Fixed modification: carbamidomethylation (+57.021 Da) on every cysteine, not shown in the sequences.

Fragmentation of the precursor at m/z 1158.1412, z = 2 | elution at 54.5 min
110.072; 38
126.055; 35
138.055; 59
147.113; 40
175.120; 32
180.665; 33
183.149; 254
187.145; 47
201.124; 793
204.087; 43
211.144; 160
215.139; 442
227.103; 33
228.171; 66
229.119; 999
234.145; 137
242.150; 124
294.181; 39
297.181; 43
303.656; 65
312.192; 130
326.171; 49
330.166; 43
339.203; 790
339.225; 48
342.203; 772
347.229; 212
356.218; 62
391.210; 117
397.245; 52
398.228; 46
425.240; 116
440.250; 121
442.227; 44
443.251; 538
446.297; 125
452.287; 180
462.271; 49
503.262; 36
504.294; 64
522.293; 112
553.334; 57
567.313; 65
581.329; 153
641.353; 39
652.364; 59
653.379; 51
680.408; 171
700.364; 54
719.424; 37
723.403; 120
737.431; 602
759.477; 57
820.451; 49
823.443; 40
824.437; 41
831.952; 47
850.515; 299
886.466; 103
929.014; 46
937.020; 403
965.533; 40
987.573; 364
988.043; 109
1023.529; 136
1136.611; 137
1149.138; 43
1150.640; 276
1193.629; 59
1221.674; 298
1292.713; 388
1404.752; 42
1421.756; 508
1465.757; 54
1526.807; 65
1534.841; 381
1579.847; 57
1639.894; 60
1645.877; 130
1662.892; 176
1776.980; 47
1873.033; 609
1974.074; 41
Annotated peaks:
110.072 immonium H
147.113 y1
183.149 PI-CO internal
187.145 LT-CO internal
201.124 a2
211.144 PI internal
215.139 LT internal
229.119 b2
234.145 y2
242.150 IQ internal
294.181 LTP-H2O internal
312.192 LTP internal
339.203 PIQ internal
342.203 b3
347.229 y3
391.210 GPHV internal
425.240 b4-H2O
440.250 TPIQ internal
442.227 QIEA internal
443.251 b4
446.297 y4
452.287 PIQI internal
522.293 b5-H2O
567.313 y10-NH3^2+
581.329 PIQIE internal
652.364 PIQIEA internal
680.408 y6
719.424 y7-H2O
737.431 y7
823.443 y15-NH3^2+
831.952 y15^2+
850.515 y8
937.020 y17^2+
987.573 y9
1149.138 prec-H2O^2+
1150.640 y10
1221.674 y11
1292.713 y12
1421.756 y13
1465.757 b13
1534.841 y14
1645.877 y15-NH3
1662.892 y15
1873.033 y17
1974.074 y18
Possible identities:
1. DILTPIQIEAAYHLGPHVISK - 0.99
Modified residues: none
Theoretical neutral mass: 2314.2685 Da
Mass error: -0.3 ppm
Matched intensity: 84%
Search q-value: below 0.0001
Taxon: Homo sapiens
Residues whose order the peaks leave open: D1-I2, P5-I6, P16-H17

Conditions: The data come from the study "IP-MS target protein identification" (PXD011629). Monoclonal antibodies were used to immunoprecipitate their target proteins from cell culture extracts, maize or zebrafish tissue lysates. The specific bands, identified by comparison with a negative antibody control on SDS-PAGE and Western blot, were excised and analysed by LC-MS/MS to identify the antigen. Experimental condition: material: SDS-PAGE gel band of immunoprecipitate; treatment: immunoprecipitation with monoclonal antibody; extract: antibody pull-down, in-gel digest. Cleaved with trypsin. Fragment ions were generated by HCD.